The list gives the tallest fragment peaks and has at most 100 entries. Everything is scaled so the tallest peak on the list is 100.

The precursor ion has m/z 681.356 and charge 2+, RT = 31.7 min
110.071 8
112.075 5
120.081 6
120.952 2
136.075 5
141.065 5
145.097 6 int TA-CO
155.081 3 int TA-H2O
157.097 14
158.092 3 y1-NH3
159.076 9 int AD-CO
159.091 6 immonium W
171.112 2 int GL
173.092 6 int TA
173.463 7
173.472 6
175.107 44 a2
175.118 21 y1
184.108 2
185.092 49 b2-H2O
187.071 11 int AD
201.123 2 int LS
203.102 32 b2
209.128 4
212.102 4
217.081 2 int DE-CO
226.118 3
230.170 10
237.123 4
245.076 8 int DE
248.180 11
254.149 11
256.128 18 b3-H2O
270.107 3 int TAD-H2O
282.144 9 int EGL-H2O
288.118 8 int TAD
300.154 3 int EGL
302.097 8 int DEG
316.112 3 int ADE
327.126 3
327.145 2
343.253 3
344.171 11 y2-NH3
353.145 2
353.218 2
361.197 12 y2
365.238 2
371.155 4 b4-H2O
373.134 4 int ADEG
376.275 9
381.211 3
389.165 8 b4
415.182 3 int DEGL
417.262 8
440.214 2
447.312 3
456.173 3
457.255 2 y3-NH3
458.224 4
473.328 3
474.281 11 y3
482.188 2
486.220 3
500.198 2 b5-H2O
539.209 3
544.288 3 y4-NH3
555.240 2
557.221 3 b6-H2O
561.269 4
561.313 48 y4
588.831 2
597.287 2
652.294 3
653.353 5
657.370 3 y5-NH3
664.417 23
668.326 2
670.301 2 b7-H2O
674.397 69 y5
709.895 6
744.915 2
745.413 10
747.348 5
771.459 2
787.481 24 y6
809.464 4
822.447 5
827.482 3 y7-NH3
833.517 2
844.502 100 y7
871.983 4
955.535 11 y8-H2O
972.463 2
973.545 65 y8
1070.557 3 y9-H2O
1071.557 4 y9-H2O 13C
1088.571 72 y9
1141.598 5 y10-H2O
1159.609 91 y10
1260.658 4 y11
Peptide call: TTADEGLLSLWR (99%)
Formula: C60H96N16O20; Calculated monoisotopic mass: 1360.6987 Da; Share of listed intensity explained: 77%; Backbone bonds with an ion: 11 of 11; Protein match: ADP/ATP translocase (CTHT_0015330, G0S1Y8); Position in protein: 69-80; Protein's organism: Chaetomium thermophilum; Order not fixed by the main ion series: none

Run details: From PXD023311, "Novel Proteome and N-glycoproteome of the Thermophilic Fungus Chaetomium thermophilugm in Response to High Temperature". Source species: Thermochaetoides thermophila. The study asks how the thermophilic fungus Chaetomium thermophilum adapts to high temperature. Mycelia grown for 3 days at the minimum, optimum and maximum growth temperatures (30, 50 and 55 °C) were compared by TMT-labelled quantitative proteomics and HILIC-enriched N-glycoproteomics. Experimental condition: strain: CGMCC 3.17990; material: mycelium; medium: CCM medium; time: 3 days growth; temperature: 30, 50 and 55 °C mixed in one TMT set; fraction: 13. For digestion, trypsin was used. Acquisition: HCD on Q Exactive Plus.